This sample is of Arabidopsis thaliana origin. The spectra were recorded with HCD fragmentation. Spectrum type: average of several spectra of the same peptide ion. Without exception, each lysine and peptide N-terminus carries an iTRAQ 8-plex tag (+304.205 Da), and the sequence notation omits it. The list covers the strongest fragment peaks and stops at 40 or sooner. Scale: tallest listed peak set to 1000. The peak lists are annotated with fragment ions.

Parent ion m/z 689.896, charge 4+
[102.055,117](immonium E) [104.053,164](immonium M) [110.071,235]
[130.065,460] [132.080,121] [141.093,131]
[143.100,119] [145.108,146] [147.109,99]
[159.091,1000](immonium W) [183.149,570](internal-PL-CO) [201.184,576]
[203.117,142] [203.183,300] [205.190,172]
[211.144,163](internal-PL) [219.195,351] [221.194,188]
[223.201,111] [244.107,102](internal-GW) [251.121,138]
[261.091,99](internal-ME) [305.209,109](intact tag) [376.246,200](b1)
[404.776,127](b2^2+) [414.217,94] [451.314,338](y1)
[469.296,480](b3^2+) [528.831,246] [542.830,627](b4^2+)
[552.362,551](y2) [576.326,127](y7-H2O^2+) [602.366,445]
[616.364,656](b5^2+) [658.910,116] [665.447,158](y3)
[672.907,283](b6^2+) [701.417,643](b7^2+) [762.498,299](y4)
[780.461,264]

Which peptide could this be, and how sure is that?
  AKEFFLGWFMEPLTK: very strong, 99%